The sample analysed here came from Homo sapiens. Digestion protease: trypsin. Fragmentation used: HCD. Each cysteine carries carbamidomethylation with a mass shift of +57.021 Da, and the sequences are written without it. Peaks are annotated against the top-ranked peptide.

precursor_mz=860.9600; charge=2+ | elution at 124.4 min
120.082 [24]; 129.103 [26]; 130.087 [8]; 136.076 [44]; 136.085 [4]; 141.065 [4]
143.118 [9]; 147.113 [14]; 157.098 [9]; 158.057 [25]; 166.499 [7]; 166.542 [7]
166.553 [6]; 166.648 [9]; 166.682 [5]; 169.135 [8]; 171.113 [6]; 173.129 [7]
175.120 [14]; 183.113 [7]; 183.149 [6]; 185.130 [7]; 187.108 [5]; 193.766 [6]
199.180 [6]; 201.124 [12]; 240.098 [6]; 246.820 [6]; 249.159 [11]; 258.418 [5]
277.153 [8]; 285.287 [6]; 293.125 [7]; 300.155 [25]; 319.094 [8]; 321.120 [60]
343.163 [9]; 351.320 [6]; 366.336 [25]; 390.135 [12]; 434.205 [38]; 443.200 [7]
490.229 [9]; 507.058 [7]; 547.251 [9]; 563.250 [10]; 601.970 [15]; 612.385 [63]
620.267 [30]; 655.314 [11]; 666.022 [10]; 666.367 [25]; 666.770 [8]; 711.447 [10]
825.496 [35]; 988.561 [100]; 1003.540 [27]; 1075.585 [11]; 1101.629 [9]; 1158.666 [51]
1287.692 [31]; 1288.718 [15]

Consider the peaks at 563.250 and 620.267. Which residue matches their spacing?
The spacing comes out at 57.017. That corresponds to glycine (G), residue mass 57.021.

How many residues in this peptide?
Residues: 15.

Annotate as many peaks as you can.
175.120 -> y1; 612.385 -> y6; 711.447 -> y7; 825.496 -> y8; 988.561 -> y9; 1101.629 -> y10; 1158.666 -> y11; 1287.692 -> y12; 158.057 -> b1; 321.120 -> b2; 434.205 -> b3; 563.250 -> b4; 620.267 -> b5; 293.125 -> a2; 143.118 -> int(GI-CO); 171.113 -> int(GI); 249.159 -> int(YL-CO); 277.153 -> int(YL); 300.155 -> int(LEG); 136.076 -> immonium Y

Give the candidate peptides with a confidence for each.
[Carbamyl]-NYLEGIYNVPVAAVR
Probability correct: 0.99
Next best: -

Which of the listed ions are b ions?
b1, b2, b3, b4 and b5.

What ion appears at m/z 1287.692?
m/z 1287.692 is labelled y12, which refers to the last 12 residues (EGIYNVPVAAVR), charge 1+.